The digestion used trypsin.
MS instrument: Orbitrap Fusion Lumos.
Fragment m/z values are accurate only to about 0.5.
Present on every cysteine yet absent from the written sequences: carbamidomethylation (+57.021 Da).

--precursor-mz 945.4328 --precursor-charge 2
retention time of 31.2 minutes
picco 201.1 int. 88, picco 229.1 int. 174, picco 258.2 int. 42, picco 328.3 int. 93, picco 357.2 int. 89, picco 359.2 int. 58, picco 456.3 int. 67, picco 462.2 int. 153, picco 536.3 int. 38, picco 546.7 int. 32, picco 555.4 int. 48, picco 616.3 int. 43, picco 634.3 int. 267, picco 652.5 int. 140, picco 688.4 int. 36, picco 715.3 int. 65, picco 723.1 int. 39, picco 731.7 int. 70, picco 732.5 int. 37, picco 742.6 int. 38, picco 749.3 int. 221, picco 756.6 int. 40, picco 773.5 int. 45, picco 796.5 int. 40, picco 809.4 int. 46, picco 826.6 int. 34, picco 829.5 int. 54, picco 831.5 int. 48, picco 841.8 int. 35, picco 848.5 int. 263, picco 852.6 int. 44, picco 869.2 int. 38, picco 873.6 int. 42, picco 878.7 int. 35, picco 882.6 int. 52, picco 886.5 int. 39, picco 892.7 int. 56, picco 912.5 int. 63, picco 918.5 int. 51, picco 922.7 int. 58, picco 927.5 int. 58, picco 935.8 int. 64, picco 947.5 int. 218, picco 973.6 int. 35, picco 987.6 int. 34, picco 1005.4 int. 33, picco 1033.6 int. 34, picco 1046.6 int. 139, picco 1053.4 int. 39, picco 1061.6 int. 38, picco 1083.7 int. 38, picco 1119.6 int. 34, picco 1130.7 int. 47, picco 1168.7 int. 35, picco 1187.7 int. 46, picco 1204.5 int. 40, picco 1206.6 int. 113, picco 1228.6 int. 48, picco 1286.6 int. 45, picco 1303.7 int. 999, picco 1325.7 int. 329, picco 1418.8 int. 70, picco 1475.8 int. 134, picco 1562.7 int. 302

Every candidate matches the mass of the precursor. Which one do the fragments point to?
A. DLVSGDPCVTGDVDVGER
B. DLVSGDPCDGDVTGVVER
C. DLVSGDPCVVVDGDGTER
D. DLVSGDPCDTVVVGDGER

Answer: C
The b and y ion matches total 11 for A, 10 for B, 15 for C and 11 for D.

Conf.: 0.99
Annotated peaks:
mz,ion
462.2,y4+
634.3,y6+
749.3,y7+
848.5,y8+
947.5,y9+
1046.6,y10+
1206.6,y11+
1303.7,y12+
652.5,y12++
1418.8,y13+
1475.8,y14+
1562.7,y15+
229.1,b2+
328.3,b3+
616.3,y6-H2O+
1286.6,y12-NH3+
201.1,a2+
1228.6,a12+